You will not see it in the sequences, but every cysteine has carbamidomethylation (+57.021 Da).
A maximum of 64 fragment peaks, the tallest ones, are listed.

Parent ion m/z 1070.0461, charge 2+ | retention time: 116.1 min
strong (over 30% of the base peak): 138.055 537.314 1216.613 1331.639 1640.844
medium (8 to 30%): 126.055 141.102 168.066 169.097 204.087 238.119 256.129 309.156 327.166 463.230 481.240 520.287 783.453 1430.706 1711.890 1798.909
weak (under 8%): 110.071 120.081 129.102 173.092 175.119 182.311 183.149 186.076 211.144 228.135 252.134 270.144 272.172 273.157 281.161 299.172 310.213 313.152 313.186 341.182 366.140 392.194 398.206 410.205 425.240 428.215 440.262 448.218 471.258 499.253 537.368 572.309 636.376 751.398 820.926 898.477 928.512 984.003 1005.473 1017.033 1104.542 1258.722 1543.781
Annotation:
120.081,Imm-F
141.102,PA-CO internal
169.097,PA internal
173.092,b2
175.119,y1
183.149,PL-CO internal
211.144,PL internal
238.119,PAS-H2O internal
252.134,b3-H2O
256.129,PAS internal
270.144,b3
272.172,y2
310.213,PLV internal
313.186,a4
327.166,PASA internal
341.182,b4
410.205,b5-H2O
425.240,PLVD internal
428.215,b5
440.262,y4
471.258,a6
481.240,b6-H2O
499.253,b6
520.287,y5-NH3
537.314,y5
572.309,PLVDF internal
783.453,y7
820.926,y15++
898.477,y8
984.003,y19++
1216.613,y11
1331.639,y12
1430.706,y13
1543.781,y14
1640.844,y15
1711.890,y16
1798.909,y17
Assignment: ATPASAPLVDFGNDFVPPAPR (confidence 99%)
PTMs: none; Molecular formula: C98H147N25O29; Theoretical neutral mass: 2138.0797 Da; Precursor error: -0.9 ppm; Matched intensity: 75%; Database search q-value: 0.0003; Protein match: Reticulon (RTN4, F1N405); Position in protein: 77-97; Cleavage: one end was not made by the enzyme

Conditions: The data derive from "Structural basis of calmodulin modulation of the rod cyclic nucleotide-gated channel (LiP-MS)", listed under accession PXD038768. The sample was obtained from Bos taurus. Limited proteolysis coupled to mass spectrometry (LiP-MS) was used to map structural changes in the rod cyclic nucleotide-gated channel when it binds calmodulin, directly in native bovine rod outer segment membranes. Membrane suspensions were incubated with increasing amounts of calmodulin (0-3 ug) and briefly digested with proteinase K (LiP), or mock-treated with water as trypsin-only controls, in quadruplicates. Experimental condition: material: rod outer segment membranes. Proteins were cut into peptides with trypsin. Mass spectrometer Orbitrap Exploris 480, fragmentation HCD.